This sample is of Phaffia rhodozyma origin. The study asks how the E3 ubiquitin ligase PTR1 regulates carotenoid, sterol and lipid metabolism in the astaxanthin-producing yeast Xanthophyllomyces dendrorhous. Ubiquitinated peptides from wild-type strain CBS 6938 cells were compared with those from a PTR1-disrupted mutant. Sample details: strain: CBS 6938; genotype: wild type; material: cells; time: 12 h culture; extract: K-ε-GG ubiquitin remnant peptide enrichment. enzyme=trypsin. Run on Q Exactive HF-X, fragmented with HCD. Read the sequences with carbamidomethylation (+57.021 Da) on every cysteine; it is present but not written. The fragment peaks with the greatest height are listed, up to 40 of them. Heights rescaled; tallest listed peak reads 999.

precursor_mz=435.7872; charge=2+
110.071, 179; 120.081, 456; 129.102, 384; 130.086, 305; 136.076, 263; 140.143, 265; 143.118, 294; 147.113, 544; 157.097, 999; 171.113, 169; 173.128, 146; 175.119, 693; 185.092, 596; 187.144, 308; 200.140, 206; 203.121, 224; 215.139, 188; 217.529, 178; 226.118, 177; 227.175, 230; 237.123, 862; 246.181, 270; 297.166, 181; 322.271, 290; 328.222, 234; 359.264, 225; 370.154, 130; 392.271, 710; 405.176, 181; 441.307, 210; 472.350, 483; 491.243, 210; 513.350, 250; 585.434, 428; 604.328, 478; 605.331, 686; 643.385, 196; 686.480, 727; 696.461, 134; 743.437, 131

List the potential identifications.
{"SPTILLVK": "confident"}

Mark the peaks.
129.102 is y1-H2O | 130.086 is y1-NH3 | 147.113 is y1 | 157.097 is a2 | 185.092 is b2 | 246.181 is y2 | 328.222 is internal TIL | 359.264 is y3 | 392.271 is y7²⁺ | 441.307 is internal TILL | 472.350 is y4 | 585.434 is y5 | 686.480 is y6